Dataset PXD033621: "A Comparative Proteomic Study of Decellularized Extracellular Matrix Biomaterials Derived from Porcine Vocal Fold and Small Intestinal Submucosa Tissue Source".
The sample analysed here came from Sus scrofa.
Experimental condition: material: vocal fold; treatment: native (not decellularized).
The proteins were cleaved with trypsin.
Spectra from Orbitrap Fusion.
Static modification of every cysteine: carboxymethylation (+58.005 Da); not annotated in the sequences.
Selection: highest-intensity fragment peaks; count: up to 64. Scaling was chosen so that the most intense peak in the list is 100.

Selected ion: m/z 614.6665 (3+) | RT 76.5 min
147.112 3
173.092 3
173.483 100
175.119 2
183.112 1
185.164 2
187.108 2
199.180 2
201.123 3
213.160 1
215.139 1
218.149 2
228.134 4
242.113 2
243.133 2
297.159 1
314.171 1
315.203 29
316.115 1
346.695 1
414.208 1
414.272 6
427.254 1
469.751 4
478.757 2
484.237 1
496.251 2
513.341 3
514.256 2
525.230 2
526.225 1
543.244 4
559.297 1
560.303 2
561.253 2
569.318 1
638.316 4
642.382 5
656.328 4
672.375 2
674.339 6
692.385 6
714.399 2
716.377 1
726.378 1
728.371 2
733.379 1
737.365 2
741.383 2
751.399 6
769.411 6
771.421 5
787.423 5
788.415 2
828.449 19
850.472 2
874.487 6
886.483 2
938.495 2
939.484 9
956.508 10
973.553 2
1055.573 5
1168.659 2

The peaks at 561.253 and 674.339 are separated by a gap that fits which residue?
Measured gap 113.086 versus residue mass 113.084: a match to leucine or isoleucine (L/I).

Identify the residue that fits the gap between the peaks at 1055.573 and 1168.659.
Here the gap is 113.086, a match for leucine or isoleucine (L/I) with its residue mass of 113.084.

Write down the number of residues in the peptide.
Number of residues: 18.

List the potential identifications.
{"ATSTAELLVQGEEVVPAK": 0.99}

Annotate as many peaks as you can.
y1 147.112
b2 173.092
int(LV-CO) 185.164
y2-NH3 201.123
int(LV) 213.160
int(EL-CO) 215.139
y2 218.149
int(VQ) 228.134
b3-H2O 242.113
int(EL) 243.133
int(AEL) 314.171
y3 315.203
int(GEE) 316.115
y4 414.272
int(AELL) 427.254
y9-H2O++ 469.751
y9++ 478.757
y5 513.341
b6-H2O 543.244
b6 561.253
y6 642.382
b7-H2O 656.328
b7 674.339
b8-H2O 769.411
y7 771.421
b8 787.423
y8 828.449
b9 886.483
y9-H2O 938.495
y9-NH3 939.484
y9 956.508
y10 1055.573
y11 1168.659

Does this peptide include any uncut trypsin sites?
None.

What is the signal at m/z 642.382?
mz=642.382; ion=y6; description=the last 6 residues (EVVPAK), charge 1+